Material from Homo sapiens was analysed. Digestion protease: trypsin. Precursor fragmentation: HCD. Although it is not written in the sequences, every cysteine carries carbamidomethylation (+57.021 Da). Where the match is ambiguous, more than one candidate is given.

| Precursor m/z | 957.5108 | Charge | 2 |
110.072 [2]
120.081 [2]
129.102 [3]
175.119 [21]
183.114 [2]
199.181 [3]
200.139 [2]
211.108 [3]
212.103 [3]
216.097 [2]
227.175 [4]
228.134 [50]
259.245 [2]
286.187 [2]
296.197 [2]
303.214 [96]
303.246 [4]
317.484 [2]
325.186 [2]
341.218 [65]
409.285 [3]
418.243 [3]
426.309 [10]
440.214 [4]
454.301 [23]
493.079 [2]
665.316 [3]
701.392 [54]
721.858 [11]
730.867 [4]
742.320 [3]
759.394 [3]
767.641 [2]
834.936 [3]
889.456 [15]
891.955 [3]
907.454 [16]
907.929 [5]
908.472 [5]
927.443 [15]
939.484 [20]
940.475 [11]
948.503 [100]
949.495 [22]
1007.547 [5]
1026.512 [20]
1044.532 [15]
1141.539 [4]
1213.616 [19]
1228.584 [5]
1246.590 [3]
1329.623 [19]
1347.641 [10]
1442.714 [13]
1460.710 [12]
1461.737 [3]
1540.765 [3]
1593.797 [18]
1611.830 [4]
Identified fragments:
m/z 175.12: y1 +R
m/z 303.21: y2 +K
m/z 418.24: y3 +D
m/z 907.45: y8
m/z 1044.53: y9 +H
m/z 1246.59: y11 +SD
m/z 1347.64: y12 +T
m/z 1460.71: y13 +I
m/z 730.87: y13++
m/z 228.13: b2 +LN
m/z 341.22: b3 +L
m/z 454.30: b4 +I
m/z 1007.55: b9
m/z 1611.83: b15
m/z 286.19: y2-NH3
m/z 701.39: y6-H2O
m/z 889.46: y8-H2O
m/z 1026.51: y9-H2O
m/z 1141.54: y10-H2O
m/z 1228.58: y11-H2O
m/z 1329.62: y12-H2O
m/z 665.32: y12-H2O++
m/z 1442.71: y13-H2O
m/z 721.86: y13-H2O++
m/z 834.94: y15-H2O++
m/z 891.96: y16-H2O++
m/z 211.11: b2-NH3
m/z 1593.80: b15-H2O
m/z 200.14: a2
m/z 426.31: a4
m/z 948.50: prec-H2O++
m/z 199.18: int(LI-CO)
m/z 227.18: int(LI)
m/z 110.07: H immonium
Hits:
1. LNLIITSDHGMTTVDKR	0.99
Elemental formula: C81H140N24O27S
Calculated monoisotopic mass: 1913.0040 Da
Error: +1.6 ppm
Share of listed intensity explained: 81%
Backbone bonds with an ion: 10 of 16
Protein: Ectonucleotide pyrophosphatase/phosphodiesterase family member 7 (ENPP7, Q6UWV6)
Neutral mass: 1913.007 Da